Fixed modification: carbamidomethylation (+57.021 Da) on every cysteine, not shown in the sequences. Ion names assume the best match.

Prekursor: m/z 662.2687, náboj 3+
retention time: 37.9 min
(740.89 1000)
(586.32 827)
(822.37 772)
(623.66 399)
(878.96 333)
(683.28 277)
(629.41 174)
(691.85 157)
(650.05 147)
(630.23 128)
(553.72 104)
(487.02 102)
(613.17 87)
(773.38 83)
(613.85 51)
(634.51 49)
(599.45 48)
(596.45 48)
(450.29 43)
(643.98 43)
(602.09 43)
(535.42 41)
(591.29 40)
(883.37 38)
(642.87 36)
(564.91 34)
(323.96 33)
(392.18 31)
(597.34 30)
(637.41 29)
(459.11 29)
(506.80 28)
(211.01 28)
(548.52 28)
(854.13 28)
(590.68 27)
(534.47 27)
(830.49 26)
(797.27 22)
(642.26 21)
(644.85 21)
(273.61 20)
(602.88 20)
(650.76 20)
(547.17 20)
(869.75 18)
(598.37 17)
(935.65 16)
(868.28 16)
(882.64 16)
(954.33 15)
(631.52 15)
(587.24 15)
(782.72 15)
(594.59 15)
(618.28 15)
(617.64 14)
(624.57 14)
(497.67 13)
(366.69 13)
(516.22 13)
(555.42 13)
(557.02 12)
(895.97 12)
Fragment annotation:
273.61 y5^2+
506.80 y9^2+
683.28 y12^2+ +S[Phospho]EG
740.89 y13^2+ +D
822.37 y14^2+ +Y
878.96 y15^2+ +L
586.32 y15^3+
634.51 y12-H3PO4^2+
691.85 y13-H3PO4^2+
773.38 y14-H3PO4^2+
553.72 y15-H3PO4^3+
Interpretation: EVLYDS[Phospho]EGLS[Phospho]ADERGGK, very strong
Modifications: phosphorylation on S6 and phosphorylation on S10 | Monoisotopic mass: 1983.7864 Da | Precursor error: -1.1 ppm | Matched intensity: 62% | From protein: Splicing factor, arginine/serine-rich 19 (Scaf1, Q5U4C3) | Residues: 686-702

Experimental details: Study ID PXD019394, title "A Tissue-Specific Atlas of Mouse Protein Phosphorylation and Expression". Sample origin: Mus musculus. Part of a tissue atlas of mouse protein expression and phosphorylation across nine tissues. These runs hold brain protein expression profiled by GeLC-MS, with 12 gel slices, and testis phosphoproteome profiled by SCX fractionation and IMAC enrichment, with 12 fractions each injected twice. Sample details: run type: fraction series; material: testis; extract: phosphopeptides, SCX-IMAC enrichment; fraction: 5. Peptides were generated by digestion with trypsin. The mass spectrometer used was LTQ Orbitrap, with CID as the fragmentation method. Fragment masses are of low resolution, good to about 0.5 m/z.